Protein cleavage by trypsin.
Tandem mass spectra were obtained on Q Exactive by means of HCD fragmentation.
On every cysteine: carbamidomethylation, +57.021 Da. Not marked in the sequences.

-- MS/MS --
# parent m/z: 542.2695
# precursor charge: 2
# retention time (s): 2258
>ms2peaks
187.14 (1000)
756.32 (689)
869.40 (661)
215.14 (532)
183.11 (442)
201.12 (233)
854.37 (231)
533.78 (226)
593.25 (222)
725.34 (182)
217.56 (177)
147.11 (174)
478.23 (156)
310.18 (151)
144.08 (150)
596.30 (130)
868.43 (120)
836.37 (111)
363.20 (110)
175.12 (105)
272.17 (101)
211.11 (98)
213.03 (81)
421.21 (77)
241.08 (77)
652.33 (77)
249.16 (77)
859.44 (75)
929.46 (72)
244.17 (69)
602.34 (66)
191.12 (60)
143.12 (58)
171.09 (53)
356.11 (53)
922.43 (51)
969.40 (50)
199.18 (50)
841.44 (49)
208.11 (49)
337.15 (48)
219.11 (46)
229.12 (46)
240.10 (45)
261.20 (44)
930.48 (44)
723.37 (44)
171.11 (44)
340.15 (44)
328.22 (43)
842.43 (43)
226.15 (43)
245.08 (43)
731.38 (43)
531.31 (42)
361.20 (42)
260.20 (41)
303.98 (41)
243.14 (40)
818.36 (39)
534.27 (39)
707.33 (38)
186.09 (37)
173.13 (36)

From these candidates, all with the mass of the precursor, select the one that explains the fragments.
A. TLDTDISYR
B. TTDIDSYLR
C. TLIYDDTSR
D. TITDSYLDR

Best fit: C
Matching the b and y ions to the spectrum gives 3 for A, 1 for B, 8 for C and 3 for D.

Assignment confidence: very high, 99%
Identified fragments:
y(1): 175.12
y(3): 363.20
y(4): 478.23
y(5): 593.25
y(6): 756.32
y(7): 869.40
b(2): 215.14
b(3): 328.22
a(2): 187.14